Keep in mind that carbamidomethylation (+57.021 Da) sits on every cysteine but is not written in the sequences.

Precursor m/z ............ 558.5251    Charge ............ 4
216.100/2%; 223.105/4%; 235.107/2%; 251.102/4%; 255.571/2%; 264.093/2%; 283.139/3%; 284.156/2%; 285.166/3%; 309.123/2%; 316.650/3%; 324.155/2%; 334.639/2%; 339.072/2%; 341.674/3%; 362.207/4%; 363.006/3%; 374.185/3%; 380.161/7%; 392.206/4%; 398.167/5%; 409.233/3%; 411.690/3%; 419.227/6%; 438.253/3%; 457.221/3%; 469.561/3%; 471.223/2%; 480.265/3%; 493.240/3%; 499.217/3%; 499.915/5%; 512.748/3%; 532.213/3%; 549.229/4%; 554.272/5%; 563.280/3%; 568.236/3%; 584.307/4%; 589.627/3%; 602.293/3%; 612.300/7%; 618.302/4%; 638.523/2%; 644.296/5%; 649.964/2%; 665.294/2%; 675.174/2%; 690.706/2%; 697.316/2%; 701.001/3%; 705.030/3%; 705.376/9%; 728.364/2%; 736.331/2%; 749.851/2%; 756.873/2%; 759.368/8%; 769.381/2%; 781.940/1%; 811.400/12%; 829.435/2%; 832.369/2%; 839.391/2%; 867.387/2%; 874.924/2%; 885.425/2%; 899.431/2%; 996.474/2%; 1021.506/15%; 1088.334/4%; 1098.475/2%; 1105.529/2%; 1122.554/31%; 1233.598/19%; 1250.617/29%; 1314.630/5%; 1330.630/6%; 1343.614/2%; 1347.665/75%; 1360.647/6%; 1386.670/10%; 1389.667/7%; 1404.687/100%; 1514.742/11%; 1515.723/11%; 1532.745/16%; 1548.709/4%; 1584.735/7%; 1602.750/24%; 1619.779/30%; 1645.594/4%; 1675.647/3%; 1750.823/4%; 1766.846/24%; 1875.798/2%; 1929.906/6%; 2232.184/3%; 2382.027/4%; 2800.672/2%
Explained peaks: 223.105 = SY-28 internal; 235.107 = FS internal; 251.102 = SY internal; 283.139 = QGP internal; 284.156 = b3-18; 380.161 = SYF-18 internal; 392.206 = y3-17; 398.167 = SYF internal; 409.233 = y3; 480.265 = y4; 499.217 = TSYF internal; 554.272 = precursor-17^4; 584.307 = a5; 612.300 = b5; 705.376 = y6; 867.387 = b8-17; 874.924 = y15-18^2; 1021.506 = y8; 1105.529 = y9-17; 1122.554 = y9; 1250.617 = y10; 1330.630 = y11-17; 1347.665 = y11; 1386.670 = y12-18; 1404.687 = y12; 1514.742 = y13-18; 1515.723 = y13-17; 1532.745 = y13; 1602.750 = y14-17; 1619.779 = y14; 1766.846 = y15; 1929.906 = y16
Putative IDs:
* ITSYFSQGPQTCRPQAPHR	near certain
Molecular formula: C96H147N31O29S | Theoretical neutral mass: 2230.0702 Da | Error: +0.5 ppm | Explained intensity: 67% | Protein: Ribonuclease H2 subunit A (Rnaseh2a, Q9CWY8) | Precursor neutral mass: 2230.071 Da | Order not fixed by the main ion series: I1-S3, C12-R13, P14-Q15, P17-R19

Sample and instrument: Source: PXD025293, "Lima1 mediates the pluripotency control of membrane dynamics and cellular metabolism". Sample organism: Mus musculus. The study examines the role of Lima1 in mouse embryos and pluripotent stem cells, including its control by the naive pluripotency circuit and its function in membrane blebbing and mitochondrial energetics. This proteomics dataset identifies potential Lima1 interactors by proximity-dependent biotinylation followed by enrichment of biotinylated peptides. The sample: treatment: proximity-dependent biotinylation of Lima1 interactors; extract: anti-biotin antibody enrichment of biotinylated peptides. Proteins were cut into peptides with trypsin. The instrument in this experiment was timsTOF Pro. These are deconvoluted peaks, so an ion of higher charge, the precursor included, can appear at its 1+ m/z.